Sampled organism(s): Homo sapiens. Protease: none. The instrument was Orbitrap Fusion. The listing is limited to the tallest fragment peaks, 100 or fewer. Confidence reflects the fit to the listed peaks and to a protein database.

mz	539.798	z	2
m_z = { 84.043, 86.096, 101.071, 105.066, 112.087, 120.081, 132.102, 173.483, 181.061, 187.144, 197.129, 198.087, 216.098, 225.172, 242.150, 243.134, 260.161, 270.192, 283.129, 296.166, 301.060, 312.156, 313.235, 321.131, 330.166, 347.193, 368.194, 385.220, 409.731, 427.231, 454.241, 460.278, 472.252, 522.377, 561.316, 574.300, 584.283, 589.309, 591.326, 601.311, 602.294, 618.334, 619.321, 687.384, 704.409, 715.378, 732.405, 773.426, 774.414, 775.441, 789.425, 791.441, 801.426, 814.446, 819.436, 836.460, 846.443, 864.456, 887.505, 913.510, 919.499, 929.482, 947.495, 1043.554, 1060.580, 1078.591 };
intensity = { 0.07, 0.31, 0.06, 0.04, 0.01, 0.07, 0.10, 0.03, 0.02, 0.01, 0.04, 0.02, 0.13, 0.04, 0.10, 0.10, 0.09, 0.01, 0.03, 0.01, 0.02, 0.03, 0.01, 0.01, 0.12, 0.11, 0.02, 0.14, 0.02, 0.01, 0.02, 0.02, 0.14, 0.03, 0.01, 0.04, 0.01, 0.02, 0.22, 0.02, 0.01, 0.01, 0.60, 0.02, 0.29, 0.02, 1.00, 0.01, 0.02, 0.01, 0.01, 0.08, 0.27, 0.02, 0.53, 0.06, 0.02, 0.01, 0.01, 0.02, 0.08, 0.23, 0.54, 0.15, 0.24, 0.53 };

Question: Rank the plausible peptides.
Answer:
1. RLDSFLSQL (confidence 0.99)

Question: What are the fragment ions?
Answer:
m/z 732.405: b6
m/z 619.321: b5
m/z 947.495: b8
m/z 819.436: b7
m/z 1078.591: precursor
m/z 86.096: Imm-L/I
m/z 704.409: a6
m/z 801.426: b7-H2O
m/z 929.482: b8-H2O
m/z 591.326: a5
m/z 385.220: b3
m/z 472.252: b4
m/z 216.098: internal SQ
m/z 330.166: y3-NH3
m/z 347.193: y3
m/z 132.102: y1
m/z 243.134: y2-NH3
m/z 242.150: y2-H2O
m/z 260.161: y2
m/z 791.441: a7
m/z 919.499: a8
m/z 84.043: Imm-Q-NH3
m/z 120.081: Imm-F
m/z 101.071: Imm-Q
m/z 454.241: b4-H2O
m/z 601.311: b5-H2O
m/z 198.087: internal SQ-H2O
m/z 368.194: b3-NH3
m/z 715.378: b6-NH3
m/z 460.278: y4
m/z 602.294: b5-NH3
m/z 270.192: b2
m/z 112.087: Imm-R-NH3

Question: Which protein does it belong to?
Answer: PAK4-inhibitor INKA1 (INKA1, Q96EL1), residues 7 to 15.

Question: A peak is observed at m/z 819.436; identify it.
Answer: m/z 819.436 is identified as b7, representing the first 7 residues (RLDSFLS), charge 1+.

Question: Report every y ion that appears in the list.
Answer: y1, y2, y3 and y4.

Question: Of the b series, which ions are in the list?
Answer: b2, b3, b4, b5, b6, b7 and b8.